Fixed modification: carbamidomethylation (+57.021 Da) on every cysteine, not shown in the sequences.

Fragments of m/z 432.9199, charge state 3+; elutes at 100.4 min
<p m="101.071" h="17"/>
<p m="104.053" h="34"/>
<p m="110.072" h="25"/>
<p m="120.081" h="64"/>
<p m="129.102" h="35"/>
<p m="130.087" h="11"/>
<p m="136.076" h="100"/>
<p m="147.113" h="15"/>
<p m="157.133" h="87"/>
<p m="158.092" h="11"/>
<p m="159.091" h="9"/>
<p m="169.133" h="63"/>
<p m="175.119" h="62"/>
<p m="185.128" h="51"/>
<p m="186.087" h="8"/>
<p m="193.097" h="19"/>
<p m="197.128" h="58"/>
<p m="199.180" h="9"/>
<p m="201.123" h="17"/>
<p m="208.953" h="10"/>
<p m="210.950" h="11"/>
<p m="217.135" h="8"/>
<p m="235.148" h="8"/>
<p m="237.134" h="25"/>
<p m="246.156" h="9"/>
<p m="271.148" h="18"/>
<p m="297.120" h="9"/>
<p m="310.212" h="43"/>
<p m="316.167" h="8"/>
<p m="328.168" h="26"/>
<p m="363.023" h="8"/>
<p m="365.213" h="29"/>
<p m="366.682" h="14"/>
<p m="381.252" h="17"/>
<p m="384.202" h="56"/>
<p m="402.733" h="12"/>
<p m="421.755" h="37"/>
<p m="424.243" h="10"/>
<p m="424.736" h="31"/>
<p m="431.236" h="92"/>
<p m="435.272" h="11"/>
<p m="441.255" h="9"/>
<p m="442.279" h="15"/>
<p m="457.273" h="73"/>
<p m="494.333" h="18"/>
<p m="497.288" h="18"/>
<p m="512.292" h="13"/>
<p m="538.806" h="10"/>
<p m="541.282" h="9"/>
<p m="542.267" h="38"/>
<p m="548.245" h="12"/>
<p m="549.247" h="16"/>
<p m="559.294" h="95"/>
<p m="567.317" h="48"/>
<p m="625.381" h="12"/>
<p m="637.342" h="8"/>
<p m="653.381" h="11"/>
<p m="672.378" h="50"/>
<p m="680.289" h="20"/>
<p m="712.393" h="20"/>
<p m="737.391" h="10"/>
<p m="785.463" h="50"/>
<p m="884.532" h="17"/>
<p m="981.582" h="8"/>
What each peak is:
559.294  y5
431.236  y4
157.133  a2
175.119  y1
185.128  b2
785.463  y7
672.378  y6
310.212  internal PVL
542.267  y5-NH3
104.053  imm M
328.168  internal MPV
884.532  y8
101.071  imm Q
512.292  b5
625.381  b6
158.092  y1-NH3
246.156  y2
441.255  internal LMPV
981.582  y9
316.167  b3
ID: ALMPVLLQGQAR, 0.99
Mods: none
Calculated monoisotopic mass: 1295.7384 Da
Precursor mass error: -0.4 ppm
Cleavages seen: 9 of 11
Protein: Phosphatidylserine lipase ABHD16A (Abhd16a, Q9Z1Q2)
Organism: Mus musculus

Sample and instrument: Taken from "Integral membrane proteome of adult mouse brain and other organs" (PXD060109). Organism of origin: Mus musculus. Digestion of the proteins employed trypsin.